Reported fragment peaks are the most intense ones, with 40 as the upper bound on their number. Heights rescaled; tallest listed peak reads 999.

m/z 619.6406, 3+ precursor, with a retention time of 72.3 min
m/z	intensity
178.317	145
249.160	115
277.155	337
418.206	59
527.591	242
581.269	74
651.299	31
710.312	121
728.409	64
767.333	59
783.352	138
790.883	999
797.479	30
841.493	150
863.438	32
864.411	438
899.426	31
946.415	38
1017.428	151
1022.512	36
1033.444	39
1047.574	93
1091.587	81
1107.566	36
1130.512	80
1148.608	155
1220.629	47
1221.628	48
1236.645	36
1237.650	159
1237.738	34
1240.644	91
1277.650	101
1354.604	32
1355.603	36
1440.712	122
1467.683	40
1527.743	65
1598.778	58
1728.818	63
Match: LYPLSHISYGEYSAEK
ID confidence: 0.99
Close rivals: none
Molecular formula: C86H125N19O27
Calculated monoisotopic mass: 1855.8992 Da
Cleavages seen: 13 of 15
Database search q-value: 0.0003
Order taken from the database: L1-Y2, S5-H6
Peak assignments: [(790.883, "y14^2+"), (864.411, "c15^2+"), (277.155, "b2"), (527.591, "y14^3+"), (1148.608, "c10"), (1017.428, "z9"), (841.493, "c7"), (783.352, "y7"), (1440.712, "c12"), (710.312, "z6"), (249.160, "a2"), (1277.650, "c11"), (1091.587, "c9"), (1130.512, "z10"), (581.269, "z5"), (1527.743, "c13"), (728.409, "c6"), (1728.818, "z15+H"), (767.333, "z7"), (418.206, "z4"), (1598.778, "c14"), (1467.683, "z13"), (1033.444, "y9"), (946.415, "y8"), (1355.603, "z12+H"), (1354.604, "z12")]

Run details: Conditions of this sample: organism: Homo sapiens; method: Orbitrap Fusion Lumos, trypsin digest, EThcD. Proteins were cut into peptides with trypsin. Fragmented using EThcD.